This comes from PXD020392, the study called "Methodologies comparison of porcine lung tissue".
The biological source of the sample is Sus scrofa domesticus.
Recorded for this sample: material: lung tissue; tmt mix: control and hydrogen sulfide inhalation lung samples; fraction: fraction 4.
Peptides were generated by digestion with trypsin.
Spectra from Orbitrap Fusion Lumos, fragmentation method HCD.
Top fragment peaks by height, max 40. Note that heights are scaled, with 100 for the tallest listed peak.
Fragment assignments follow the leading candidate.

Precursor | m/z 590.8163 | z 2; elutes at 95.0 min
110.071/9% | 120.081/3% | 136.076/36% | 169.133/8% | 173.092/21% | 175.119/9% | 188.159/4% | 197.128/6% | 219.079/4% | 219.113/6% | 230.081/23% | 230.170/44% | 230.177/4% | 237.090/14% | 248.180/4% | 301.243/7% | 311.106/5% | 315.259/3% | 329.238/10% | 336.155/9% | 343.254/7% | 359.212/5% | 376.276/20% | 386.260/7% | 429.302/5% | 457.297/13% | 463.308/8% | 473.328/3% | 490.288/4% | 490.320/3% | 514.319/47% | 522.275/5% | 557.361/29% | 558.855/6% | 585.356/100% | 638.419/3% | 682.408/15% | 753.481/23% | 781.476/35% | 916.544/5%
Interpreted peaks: y2 237.090; b1 329.238; b2 386.260; b3 457.297; b4 514.319; b5 585.356; b6 682.408; b7 781.476; y2-CH4SO 173.092; y2-H2O 219.079; y3-CH4SO 336.155; a1 301.243; a3 429.302; a5 557.361; a7 753.481; int PV-CO 169.133; int PV 197.128; int YM[Oxidation] 311.106; Y immonium 136.076; intact tag 230.170
First choice: [TMT6plex]-VGAGAPVYM[Oxidation]A, 99%
Formula: C50[13C]4H86N11[15N]O15S
Theoretical neutral mass: 1179.6161 Da
Share of listed intensity explained: 76%
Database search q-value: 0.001
Neutral mass: 1179.618 Da
Termini: one end was not made by the enzyme
Order taken from the database: M9-A10